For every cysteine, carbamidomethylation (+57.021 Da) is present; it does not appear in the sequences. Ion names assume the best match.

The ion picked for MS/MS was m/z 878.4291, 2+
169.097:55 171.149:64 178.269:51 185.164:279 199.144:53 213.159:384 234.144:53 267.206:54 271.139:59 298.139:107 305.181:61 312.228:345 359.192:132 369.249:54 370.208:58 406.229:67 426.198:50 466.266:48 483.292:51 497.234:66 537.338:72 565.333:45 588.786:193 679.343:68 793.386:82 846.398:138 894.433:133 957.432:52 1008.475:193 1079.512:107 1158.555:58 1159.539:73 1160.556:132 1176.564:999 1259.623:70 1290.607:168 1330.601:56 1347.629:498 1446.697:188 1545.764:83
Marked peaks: 359.192 (y3); 846.398 (y7); 1160.556 (y10); 1259.623 (y11); 169.097 (b2); 298.139 (b3); 497.234 (b5); 957.432 (y8-17)
Possible sequences: {"APEAQVSVQPDFQPDK": "90%"}
Chemical formula: C77H118N20O27; Calculated monoisotopic mass: 1754.8475 Da; Error: -2.2 ppm; Matched intensity: 14%; Cleavage: one end was not made by the enzyme; Residues the ladder does not order: A1-P2, A4-Q5, S7-Q9, P10-Q13, P14-K16

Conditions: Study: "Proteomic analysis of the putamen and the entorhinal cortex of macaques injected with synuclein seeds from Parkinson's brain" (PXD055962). Experimental condition: organism: Papio (baboon). Protease used: trypsin. For these measurements the instrument was Orbitrap Fusion Lumos and fragmentation was done by HCD.